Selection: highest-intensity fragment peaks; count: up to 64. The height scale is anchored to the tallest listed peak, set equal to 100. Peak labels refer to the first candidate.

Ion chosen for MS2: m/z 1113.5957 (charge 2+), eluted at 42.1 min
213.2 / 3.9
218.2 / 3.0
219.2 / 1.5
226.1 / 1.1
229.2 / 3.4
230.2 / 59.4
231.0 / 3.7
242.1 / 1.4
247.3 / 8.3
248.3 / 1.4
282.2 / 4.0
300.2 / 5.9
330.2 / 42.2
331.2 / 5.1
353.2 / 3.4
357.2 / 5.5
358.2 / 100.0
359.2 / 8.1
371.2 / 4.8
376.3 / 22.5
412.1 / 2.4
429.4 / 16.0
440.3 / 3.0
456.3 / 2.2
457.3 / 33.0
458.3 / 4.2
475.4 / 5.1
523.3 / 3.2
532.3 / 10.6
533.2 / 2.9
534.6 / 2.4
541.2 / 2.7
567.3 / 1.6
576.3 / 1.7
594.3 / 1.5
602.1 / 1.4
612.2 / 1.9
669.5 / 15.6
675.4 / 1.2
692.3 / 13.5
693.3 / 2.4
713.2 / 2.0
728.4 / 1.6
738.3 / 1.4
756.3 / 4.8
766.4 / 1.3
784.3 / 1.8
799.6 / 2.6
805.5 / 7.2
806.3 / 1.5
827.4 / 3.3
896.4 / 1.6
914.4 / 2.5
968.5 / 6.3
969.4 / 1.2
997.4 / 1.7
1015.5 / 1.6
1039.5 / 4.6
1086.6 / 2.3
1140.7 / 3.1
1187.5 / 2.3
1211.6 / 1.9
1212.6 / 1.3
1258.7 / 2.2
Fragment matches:
376.3,y1+
475.4,y2+
532.3,y3+
692.3,y4+
805.5,y5+
968.5,y6+
1039.5,y7+
1140.7,y8+
358.2,b1+
457.3,b2+
669.5,b4+
756.3,b5+
827.4,b6+
914.4,b7+
1015.5,b8+
1086.6,b9+
1187.5,b10+
1258.7,b11+
440.3,b2-NH3+
330.2,a1+
429.4,a2+
533.2,y3+ isotope
693.3,y4+ isotope
806.3,y5+ isotope
969.4,y6+ isotope
Matches:
1. (tmt)-QVPDSASTATAYLC(cam)GVK(tmt) [0.99]
Elemental formula: C91[13C]8H162N22[15N]2O31S; Calculated mass: 2225.1768 Da; Precursor mass error: +0.0 ppm; Observed mass: 2225.177 Da; Order not shown by the fragments: P3-D4

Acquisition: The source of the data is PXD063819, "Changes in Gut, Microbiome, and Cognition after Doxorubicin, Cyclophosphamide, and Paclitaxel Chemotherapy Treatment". The biological material was derived from Mus musculus. Mice were treated with chemotherapy (doxorubicin, cyclophosphamide and paclitaxel) to relate intestinal inflammation, gut microbiome changes and cognitive changes. Proteins were quantified in one TMT multiplex combining treated and control samples, split into basic-pH super-fractions. Protein digestion was performed with trypsin. MS/MS acquired on Orbitrap Eclipse. Fragments were measured at unit resolution, so match them within 0.5 m/z.